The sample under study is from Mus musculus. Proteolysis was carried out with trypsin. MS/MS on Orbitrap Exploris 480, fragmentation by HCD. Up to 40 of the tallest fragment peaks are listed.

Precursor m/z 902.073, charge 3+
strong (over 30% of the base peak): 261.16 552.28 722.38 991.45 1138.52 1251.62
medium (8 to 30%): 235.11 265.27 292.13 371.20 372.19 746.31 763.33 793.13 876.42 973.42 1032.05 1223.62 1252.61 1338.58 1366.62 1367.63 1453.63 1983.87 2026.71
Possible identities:
1. EAQRDYLDFLDDEEDQGIYQNK	probable, 90%
Monoisotopic mass: 2703.1936 Da
Explained intensity: 80%
Backbone bonds with an ion: 9 of 21
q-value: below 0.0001
Neutral mass: 2703.197 Da
Order not shown by the fragments: E1-Y6, D12-Q16, G17-I18, Y19-Q20, N21-K22
Assigned peaks: {"y_2": 261.16, "y_4": 552.28, "y_6": 722.38, "y_11": 1338.58, "y_12": 1453.63, "b_6": 763.33, "b_7": 876.42, "b_8": 991.45, "b_9": 1138.52, "b_10": 1251.62, "b_11": 1366.62, "y_3-H2O": 371.20, "y_3-NH3": 372.19, "b_5-NH3(2+)": 292.13, "b_6-NH3": 746.31, "b_8-H2O": 973.42, "b_11+i": 1367.63}